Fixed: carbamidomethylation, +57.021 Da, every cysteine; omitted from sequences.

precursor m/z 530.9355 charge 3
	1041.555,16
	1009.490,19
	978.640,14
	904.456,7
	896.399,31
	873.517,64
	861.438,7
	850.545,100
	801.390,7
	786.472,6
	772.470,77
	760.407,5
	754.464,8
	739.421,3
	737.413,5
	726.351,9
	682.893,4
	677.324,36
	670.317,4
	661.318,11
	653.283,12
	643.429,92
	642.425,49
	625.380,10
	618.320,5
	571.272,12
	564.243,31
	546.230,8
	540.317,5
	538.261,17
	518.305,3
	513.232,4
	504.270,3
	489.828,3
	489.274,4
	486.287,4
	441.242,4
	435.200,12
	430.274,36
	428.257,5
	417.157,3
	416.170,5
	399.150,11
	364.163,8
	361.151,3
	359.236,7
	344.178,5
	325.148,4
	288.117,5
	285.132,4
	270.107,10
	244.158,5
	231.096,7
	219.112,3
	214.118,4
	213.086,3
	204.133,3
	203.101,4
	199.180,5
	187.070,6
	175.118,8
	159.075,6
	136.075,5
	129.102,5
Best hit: VNAGVVM[Oxidation]NLIEACGK
Confidence in the match: 0.99
Next best: -
Modifications: oxidation on M7 | Theoretical neutral mass: 1589.7905 Da | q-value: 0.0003 | Precursor neutral mass: 1589.785 Da | Order taken from the database: V1-N2, A3-V5, G14-K15
Peak labels:
| m/z | ion |
|---|---|
| 204.133 | y2 |
| 364.163 | y3 |
| 435.200 | y4 |
| 564.243 | y5 |
| 677.324 | y6 |
| 904.456 | y8 |
| 214.118 | b2 |
| 441.242 | b5 |
| 540.317 | b6 |
| 801.390 | b8 |
| 129.102 | y1-H2O |
| 546.230 | y5-H2O |
| 325.148 | b4-NH3 |
| 670.317 | b7-NH3 |
Likely interfering peptide: DATELVAALR (2+, m/z 529.79): y1 175.118, b2 187.070, b3 288.117, y3 359.236, b4 417.157, y4 430.274, y6 642.425

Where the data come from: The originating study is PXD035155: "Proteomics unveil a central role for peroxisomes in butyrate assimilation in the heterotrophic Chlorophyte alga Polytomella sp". Sample: Polytomella sp. SAG 198.80. The study asks which metabolic pathways let the non-photosynthetic green alga Polytomella sp. assimilate butyrate, a volatile fatty acid found in dark fermentation effluents. Cells were grown on acetate or butyrate at 1 gC/L, sampled in exponential phase and compared by label-free quantitative proteomics, with three biological replicates per carbon source. Sample details: strain: SAG 198.80; material: cells; medium: HAP medium with acetate (1 gC/L); time: exponential growth phase. For digestion, trypsin was used. Instrument: Q Exactive HF.